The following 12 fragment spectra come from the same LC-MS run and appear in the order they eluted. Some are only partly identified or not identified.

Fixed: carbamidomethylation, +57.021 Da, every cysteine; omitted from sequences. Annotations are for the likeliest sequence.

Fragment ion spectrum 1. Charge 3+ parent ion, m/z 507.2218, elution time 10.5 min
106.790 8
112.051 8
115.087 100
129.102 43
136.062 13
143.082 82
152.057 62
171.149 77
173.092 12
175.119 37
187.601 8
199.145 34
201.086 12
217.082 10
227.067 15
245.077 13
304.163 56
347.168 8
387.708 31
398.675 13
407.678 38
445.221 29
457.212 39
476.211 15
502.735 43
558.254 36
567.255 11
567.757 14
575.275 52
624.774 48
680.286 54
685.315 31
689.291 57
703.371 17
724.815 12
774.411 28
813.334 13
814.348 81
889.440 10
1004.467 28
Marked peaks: none made
Assignment: unknown

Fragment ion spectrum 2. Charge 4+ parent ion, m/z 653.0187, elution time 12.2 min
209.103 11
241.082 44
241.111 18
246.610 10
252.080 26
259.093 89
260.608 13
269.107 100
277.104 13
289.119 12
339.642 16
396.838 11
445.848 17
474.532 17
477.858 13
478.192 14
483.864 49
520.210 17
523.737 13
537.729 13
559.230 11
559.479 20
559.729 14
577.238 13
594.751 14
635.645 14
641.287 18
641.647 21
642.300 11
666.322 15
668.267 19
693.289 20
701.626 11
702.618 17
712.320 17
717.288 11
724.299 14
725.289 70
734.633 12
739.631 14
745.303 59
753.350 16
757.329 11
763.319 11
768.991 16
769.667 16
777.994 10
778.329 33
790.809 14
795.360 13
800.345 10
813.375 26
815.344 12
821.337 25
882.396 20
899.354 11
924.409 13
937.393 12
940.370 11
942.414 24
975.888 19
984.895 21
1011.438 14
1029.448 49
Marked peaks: none made
Assignment: no confident match

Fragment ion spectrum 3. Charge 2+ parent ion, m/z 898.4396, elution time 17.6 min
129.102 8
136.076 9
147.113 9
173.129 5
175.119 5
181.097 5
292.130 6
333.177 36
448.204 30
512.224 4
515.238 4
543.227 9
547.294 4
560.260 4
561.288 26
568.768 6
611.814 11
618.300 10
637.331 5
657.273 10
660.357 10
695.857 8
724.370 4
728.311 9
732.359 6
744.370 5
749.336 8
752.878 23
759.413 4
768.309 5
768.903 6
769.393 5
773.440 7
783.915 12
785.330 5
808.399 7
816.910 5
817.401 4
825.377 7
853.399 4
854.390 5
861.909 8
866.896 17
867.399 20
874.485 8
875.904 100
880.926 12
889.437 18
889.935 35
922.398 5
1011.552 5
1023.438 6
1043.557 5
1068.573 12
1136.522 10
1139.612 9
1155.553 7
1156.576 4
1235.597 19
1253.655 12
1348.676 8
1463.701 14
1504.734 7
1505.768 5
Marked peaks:
- imm. Y, 136.076
- y(1), 175.119
- b(3), 292.130
- b(13)^2, 732.359
- y(13)-NH3^2, 744.370
- y(13)^2, 752.878
- y(15)-NH3^2, 808.399
- y(15)^2, 816.910
- y(15)^2 13C, 817.401
- y(8), 889.437
- precursor-NH3^2, 889.935
- y(12), 1348.676
- b(13), 1463.701
- y(13), 1504.734
Assignment: YAGRSFPQEQIDAASR
Certainty: 45%
Competing matches: YAGRSFPQEQIADASR - 15%
These differ by one swap of neighbours.

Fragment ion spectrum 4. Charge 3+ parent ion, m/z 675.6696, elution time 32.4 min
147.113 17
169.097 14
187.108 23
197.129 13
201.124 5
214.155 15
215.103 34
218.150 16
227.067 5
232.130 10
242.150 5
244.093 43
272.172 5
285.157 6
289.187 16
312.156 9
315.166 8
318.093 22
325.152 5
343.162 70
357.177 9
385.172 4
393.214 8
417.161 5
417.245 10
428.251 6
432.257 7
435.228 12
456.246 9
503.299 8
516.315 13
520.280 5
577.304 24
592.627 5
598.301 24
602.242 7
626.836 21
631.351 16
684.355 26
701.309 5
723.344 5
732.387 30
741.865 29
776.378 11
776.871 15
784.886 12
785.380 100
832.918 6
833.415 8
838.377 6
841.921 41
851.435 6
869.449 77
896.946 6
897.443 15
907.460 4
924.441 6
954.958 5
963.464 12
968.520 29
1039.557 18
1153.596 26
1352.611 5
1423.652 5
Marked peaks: none made
Assignment: none found
Some peaks fit a peptide that may have been co-isolated: VDQLSNDVNAVHTDVQAAK [z=3] - y(1) 147.113, b(2) 215.103, y(2) 218.150, y(3) 289.187, b(3) 343.162, y(4) 417.245, b(4) 456.246, y(5) 516.315, y(7) 732.387, y(8) 869.449, y(9) 968.520, y(10) 1039.557, y(11) 1153.596

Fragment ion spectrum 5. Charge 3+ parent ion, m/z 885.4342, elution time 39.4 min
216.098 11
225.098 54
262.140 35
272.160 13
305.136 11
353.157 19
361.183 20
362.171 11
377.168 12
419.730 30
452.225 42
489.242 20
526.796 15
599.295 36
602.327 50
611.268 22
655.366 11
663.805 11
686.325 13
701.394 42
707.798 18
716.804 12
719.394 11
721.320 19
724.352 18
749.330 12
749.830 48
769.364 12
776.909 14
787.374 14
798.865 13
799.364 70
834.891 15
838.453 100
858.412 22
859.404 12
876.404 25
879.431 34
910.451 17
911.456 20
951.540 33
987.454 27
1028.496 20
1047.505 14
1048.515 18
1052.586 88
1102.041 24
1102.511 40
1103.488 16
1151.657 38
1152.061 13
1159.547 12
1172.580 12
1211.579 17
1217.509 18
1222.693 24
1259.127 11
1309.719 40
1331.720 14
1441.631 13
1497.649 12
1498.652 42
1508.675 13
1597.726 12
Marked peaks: none made
Assignment: none found

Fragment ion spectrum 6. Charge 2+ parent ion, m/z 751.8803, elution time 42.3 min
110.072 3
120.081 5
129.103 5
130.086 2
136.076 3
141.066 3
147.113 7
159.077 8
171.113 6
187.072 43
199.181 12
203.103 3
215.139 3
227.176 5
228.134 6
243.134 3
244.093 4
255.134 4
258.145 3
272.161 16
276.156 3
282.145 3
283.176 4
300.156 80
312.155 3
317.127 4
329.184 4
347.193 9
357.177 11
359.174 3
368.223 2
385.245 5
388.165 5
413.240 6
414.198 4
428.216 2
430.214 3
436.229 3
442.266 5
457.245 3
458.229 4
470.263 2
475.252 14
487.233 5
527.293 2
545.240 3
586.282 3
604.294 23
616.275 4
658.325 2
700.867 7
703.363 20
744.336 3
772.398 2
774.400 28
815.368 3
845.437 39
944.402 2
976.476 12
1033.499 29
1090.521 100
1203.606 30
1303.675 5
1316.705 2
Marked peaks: none made
Assignment: no reliable match

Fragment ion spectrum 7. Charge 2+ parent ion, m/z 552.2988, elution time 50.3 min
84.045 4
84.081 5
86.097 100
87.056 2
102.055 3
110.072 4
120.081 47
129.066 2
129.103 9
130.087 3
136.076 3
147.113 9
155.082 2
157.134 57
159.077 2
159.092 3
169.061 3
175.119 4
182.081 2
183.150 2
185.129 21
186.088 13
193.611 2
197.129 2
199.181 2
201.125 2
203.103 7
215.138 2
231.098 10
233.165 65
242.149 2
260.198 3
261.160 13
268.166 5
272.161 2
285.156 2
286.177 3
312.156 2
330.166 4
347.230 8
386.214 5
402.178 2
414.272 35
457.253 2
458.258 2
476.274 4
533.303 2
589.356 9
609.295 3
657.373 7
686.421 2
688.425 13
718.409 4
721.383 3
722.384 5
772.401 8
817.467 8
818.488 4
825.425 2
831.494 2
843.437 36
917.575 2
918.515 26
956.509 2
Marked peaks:
- imm. K-NH3, 84.081
- imm. L/I, 86.097
- imm. F, 120.081
- y(1)-H2O, 129.103
- y(1)-NH3, 130.087
- y(1), 147.113
- PG internal, 155.082
- IA-CO internal, 157.134
- imm. W, 159.092
- IA internal, 185.129
- a(2), 233.165
- y(2), 260.198
- b(2), 261.160
- PGL internal, 268.166
- y(4), 414.272
- y(6), 657.373
- y(7), 772.401
- y(8)-H2O, 825.425
- y(8), 843.437
Assignment: FIADGWPGLK
Certainty: 98%
Monoisotopic mass: 1102.5811 Da
Stretches of unproven order: F1-I2, G5-W6, P7-G8

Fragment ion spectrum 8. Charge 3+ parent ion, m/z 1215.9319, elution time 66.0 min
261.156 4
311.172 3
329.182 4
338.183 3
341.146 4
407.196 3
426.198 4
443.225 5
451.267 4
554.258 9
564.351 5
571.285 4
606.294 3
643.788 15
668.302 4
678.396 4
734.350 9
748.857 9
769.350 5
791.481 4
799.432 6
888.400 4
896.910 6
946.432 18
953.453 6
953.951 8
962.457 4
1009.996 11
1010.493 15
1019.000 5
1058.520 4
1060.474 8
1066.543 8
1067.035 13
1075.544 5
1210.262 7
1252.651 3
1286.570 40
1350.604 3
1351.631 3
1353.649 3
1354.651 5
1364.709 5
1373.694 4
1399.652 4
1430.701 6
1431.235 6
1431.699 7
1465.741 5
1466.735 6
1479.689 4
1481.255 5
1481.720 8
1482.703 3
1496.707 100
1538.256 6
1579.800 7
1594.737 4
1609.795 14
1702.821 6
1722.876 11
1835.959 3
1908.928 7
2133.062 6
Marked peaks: none made
Assignment: no peptide assigned

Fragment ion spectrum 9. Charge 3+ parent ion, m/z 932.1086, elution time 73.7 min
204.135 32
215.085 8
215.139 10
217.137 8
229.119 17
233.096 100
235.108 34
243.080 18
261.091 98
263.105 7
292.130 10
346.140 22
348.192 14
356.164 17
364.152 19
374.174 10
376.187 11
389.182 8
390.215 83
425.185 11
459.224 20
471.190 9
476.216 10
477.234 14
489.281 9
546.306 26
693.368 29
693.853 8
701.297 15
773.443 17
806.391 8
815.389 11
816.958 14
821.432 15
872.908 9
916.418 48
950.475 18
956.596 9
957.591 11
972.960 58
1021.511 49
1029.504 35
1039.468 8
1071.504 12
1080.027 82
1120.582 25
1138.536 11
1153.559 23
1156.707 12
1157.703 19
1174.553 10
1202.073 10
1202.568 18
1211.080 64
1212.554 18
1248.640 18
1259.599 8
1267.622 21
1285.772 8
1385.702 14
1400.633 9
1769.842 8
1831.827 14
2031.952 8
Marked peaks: none made
Assignment: unidentified

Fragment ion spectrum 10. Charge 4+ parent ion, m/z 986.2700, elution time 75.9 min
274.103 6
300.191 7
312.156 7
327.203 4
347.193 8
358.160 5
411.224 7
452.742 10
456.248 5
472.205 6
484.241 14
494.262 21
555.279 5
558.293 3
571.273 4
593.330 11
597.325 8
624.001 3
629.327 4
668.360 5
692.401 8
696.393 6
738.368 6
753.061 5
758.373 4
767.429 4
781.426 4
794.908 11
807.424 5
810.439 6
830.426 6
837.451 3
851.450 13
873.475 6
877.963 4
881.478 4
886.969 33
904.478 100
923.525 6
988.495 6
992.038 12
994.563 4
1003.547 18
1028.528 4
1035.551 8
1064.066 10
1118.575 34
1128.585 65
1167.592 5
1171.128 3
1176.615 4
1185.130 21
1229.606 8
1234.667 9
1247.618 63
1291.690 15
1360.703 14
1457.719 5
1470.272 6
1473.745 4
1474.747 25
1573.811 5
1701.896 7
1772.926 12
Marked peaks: none made
Assignment: no peptide assigned

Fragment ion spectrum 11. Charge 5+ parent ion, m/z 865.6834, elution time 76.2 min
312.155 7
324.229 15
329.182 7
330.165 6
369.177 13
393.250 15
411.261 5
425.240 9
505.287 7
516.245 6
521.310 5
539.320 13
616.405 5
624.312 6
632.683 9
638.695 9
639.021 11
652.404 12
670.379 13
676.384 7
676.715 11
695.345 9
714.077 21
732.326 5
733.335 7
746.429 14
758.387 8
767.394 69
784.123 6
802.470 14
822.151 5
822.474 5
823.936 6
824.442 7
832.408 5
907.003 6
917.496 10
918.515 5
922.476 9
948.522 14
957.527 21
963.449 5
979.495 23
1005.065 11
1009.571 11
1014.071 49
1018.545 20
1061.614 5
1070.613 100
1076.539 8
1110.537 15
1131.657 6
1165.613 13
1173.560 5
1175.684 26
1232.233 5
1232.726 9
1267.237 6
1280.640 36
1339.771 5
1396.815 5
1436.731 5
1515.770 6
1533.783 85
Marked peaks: none made
Assignment: unidentified

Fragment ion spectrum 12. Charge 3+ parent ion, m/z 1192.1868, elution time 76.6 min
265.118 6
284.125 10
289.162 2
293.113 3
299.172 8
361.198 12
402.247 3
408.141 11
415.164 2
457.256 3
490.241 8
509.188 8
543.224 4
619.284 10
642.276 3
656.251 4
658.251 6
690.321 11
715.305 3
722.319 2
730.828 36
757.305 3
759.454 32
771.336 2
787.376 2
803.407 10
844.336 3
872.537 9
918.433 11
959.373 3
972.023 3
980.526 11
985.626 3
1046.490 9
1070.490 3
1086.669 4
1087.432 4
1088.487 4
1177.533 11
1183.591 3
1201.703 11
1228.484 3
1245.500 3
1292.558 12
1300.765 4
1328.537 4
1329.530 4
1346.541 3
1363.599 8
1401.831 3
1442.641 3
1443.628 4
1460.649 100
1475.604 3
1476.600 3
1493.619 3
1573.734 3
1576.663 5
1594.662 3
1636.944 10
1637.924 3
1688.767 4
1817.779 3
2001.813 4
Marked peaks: none made
Assignment: no reliable match
Some peaks fit a peptide that may have been co-isolated: AINWNDEDQGTTFTYEDIPADMQDLAEEWR [z=3] - b(3) 299.172, y(2) 361.198, y(3) 490.241, y(4) 619.284, y(5) 690.321, y(6) 803.407, y(7) 918.433, y(8) 1046.490, y(9) 1177.533, y(10) 1292.558, y(11) 1363.599, y(12) 1460.649, y(13) 1573.734, y(14) 1688.767, y(15) 1817.779

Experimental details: The biological source of the sample is Photorhabdus laumondii. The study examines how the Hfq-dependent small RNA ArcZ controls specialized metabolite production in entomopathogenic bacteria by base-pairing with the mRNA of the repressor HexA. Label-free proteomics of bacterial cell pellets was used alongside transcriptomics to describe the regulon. Proteins were digested with trypsin. Note that the instrument was Q Exactive.